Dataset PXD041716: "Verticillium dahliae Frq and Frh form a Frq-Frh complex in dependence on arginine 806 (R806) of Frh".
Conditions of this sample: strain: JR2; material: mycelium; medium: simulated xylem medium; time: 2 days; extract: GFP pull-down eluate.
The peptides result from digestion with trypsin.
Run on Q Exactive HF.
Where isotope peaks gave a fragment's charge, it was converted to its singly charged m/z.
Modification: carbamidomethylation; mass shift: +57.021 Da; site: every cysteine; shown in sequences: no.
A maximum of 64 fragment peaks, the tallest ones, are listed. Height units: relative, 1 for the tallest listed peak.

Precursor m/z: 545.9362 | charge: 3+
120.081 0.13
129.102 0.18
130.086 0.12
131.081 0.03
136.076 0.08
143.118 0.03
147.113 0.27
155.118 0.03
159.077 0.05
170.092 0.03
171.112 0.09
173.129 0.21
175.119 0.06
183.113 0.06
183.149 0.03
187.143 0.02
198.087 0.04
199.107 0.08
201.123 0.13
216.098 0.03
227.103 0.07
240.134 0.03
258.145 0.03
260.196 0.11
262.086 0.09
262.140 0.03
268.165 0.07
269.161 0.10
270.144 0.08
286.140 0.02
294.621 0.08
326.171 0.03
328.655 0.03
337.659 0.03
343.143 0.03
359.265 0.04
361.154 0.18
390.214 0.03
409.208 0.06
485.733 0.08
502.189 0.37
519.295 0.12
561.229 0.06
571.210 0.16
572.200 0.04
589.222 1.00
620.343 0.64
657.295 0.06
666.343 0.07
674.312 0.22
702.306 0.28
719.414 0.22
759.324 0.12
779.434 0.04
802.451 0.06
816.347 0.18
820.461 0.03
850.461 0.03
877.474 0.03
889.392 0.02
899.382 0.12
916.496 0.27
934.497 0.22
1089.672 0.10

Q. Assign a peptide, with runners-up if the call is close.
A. DRDDSIGGTVTCVIK
Confidence: 99%
Other contenders: -

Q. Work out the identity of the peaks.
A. 147.113 [y1]; 260.196 [y2]; 359.265 [y3]; 519.295 [y4]; 620.343 [y5]; 719.414 [y6]; 820.461 [y7]; 877.474 [y8]; 934.497 [y9]; 502.189 [b4]; 589.222 [b5]; 702.306 [b6]; 759.324 [b7]; 816.347 [b8]; 129.102 [y1-18]; 130.086 [y1-17]; 802.451 [y7-18]; 916.496 [y9-18]; 571.210 [b5-18]; 572.200 [b5-17]; 343.143 [b6-17^2]; 899.382 [b9-18]; 561.229 [a5]; 674.312 [a6]; 131.081 [int GT-28]; 143.118 [int IG-28]; 159.077 [int GT]; 171.112 [int IG]; 173.129 [int SI-28]; 183.113 [int SI-18]; 198.087 [int GGT-18]; 201.123 [int SI]; 216.098 [int GGT]; 240.134 [int SIG-18]; 258.145 [int SIG]; 262.086 [int TC]; 361.154 [int VTC]

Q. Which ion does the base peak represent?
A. The signal at m/z 589.222 is annotated b5: the first 5 residues (DRDDS), charge 1+.

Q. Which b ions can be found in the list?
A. b4, b5, b6, b7 and b8.

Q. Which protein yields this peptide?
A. Chorismate synthase (BJF96_g3934, A0A2J8CJ60), residues 219 to 233.